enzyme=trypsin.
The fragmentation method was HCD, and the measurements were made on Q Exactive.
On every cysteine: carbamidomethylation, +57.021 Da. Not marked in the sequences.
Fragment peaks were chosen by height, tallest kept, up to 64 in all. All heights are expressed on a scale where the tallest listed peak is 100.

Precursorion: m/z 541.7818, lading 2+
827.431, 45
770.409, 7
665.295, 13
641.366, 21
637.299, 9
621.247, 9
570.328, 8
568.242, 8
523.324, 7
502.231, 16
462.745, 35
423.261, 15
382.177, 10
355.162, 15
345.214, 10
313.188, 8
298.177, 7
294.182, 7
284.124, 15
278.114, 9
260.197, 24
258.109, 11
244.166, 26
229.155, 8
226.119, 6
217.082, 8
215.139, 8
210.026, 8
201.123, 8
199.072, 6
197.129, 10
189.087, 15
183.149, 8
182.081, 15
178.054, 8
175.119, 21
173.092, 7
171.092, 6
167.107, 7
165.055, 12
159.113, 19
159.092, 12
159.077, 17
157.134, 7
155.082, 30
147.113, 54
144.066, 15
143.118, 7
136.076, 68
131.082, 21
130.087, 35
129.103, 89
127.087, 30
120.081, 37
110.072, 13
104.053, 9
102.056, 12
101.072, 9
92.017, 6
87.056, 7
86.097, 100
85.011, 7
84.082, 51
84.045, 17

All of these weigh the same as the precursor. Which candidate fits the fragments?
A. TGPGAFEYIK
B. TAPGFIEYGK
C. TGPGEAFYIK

Answer: C
Matches (b and y ions) = 7 for A, 2 for B and 9 for C.

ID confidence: confident, 99%
Assignments:
m/z 147.113: y1 +K
m/z 260.197: y2 +I
m/z 423.261: y3 +Y
m/z 570.328: y4 +F
m/z 641.366: y5 +A
m/z 770.409: y6 +E
m/z 827.431: y7 +G
m/z 462.745: y8^2+ +P
m/z 159.077: b2 +TG
m/z 129.103: y1-H2O
m/z 130.087: y1-NH3
m/z 131.082: a2
m/z 127.087: GP-CO internal
m/z 155.082: GP internal
m/z 258.109: GEA internal
m/z 284.124: PGE internal
m/z 355.162: PGEA internal
m/z 382.177: AFY internal
m/z 502.231: PGEAF internal
m/z 665.295: PGEAFY internal
m/z 84.045: imm. E-H2O
m/z 84.082: imm. K-NH3
m/z 86.097: imm. L/I
m/z 102.056: imm. E
m/z 120.081: imm. F
m/z 136.076: imm. Y